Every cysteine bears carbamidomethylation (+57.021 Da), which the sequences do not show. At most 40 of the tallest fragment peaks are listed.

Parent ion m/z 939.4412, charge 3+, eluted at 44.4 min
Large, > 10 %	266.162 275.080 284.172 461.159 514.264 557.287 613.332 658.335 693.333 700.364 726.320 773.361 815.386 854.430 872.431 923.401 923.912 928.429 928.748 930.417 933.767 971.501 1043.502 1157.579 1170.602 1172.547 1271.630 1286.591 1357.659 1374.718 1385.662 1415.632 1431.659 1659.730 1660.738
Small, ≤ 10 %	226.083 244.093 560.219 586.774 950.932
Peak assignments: 284.172: y2 +HK | 557.287: y4 +CL | 658.335: y5 +T | 773.361: y6 +D | 872.431: y7 +V | 971.501: y8 +V | 1157.579: y9 +W | 1271.630: y10 +N | 1431.659: y11 +C | 514.264: b4 | 613.332: b5 +V | 700.364: b6 +S | 815.386: b7 +D | 930.417: b8 +D | 1043.502: b9 +L | 1172.547: b10 +E | 586.774: b10²⁺ | 1286.591: b11 +N | 1385.662: b12 +V | 693.333: b12²⁺ | 1659.730: b14 +CN | 923.401: b15²⁺ +W | 266.162: y2-H2O | 854.430: y7-H2O | 1357.659: a12 | 933.767: prec-NH3³⁺ | 226.083: EN-H2O internal | 244.093: EN internal | 275.080: CN internal | 461.159: CNW internal | 1660.738: b14 isotope
Best candidate: [+27.9949]-SRLEVSDDLENVCNWVVDTCLHK - 65% or another sequence or form - 35%

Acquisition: This sample is of Homo sapiens origin. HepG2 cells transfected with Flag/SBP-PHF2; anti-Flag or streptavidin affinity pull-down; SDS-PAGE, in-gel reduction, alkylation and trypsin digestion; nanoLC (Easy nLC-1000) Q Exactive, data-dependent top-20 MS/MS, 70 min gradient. Conditions of this sample: strain: HepG2; material: cells; genotype: overexpression of Flag/SBP-tagged PHF2; extract: anti-Flag affinity pull-down; treatment: bait: Flag/SBP-PHF2. Enzyme used for proteolysis: trypsin. MS/MS on Q Exactive, fragmentation by HCD.